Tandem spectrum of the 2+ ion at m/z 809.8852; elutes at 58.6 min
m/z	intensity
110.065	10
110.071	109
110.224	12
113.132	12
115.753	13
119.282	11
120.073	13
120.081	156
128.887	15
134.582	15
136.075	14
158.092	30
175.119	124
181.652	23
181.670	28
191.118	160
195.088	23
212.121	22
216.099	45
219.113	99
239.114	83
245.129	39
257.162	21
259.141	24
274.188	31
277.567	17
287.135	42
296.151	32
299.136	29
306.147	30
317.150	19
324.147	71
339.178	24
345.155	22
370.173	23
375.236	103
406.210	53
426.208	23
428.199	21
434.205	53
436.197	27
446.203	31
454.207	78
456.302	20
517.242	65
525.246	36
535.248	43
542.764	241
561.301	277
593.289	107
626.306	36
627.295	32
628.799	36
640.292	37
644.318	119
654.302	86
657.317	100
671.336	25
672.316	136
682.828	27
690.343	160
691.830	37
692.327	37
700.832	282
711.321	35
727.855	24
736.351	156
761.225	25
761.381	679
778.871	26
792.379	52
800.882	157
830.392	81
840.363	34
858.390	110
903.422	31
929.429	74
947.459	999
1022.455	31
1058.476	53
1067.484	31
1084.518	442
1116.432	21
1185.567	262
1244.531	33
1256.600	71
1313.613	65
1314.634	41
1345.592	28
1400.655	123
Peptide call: FASGATHWAEGETVR
Match confidence: secure
Modified residues: none; Theoretical neutral mass: 1617.7536 Da; Mass error: +1.4 ppm; Intensity explained: 84%; Backbone bonds with an ion: 13 of 14; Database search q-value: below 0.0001; Taxon: Mycobacterium tuberculosis
Assigned peaks: [(175.119, "y1"), (274.188, "y2"), (375.236, "y3"), (561.301, "y5"), (690.343, "y6"), (761.381, "y7"), (947.459, "y8"), (1084.518, "y9"), (542.764, "y9^2+"), (1185.567, "y10"), (593.289, "y10^2+"), (1256.600, "y11"), (657.317, "y12^2+"), (1400.655, "y13"), (700.832, "y13^2+"), (736.351, "y14^2+"), (219.113, "b2"), (306.147, "b3"), (434.205, "b5"), (535.248, "b6"), (672.316, "b7"), (858.390, "b8"), (929.429, "b9"), (1058.476, "b10"), (1244.531, "b12"), (1345.592, "b13"), (158.092, "y1-NH3"), (257.162, "y2-NH3"), (1067.484, "y9-NH3"), (691.830, "y13-H2O^2+"), (345.155, "b4-H2O"), (517.242, "b6-H2O"), (654.302, "b7-H2O"), (191.118, "a2"), (406.210, "a5"), (644.318, "a7"), (830.392, "a8"), (800.882, "prec-H2O^2+"), (216.099, "int ASG"), (239.114, "int TH"), (287.135, "int ASGA"), (296.151, "int HW-CO"), (324.147, "int HW"), (110.071, "imm(H)"), (120.081, "imm(F)"), (692.327, "y13-H2O^2+ iso1")]

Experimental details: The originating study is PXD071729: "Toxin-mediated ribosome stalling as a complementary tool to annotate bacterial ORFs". Taxon: Mycobacterium tuberculosis H37Rv. Proteins were proteolysed with trypsin. The mass spectrometer was Orbitrap Eclipse.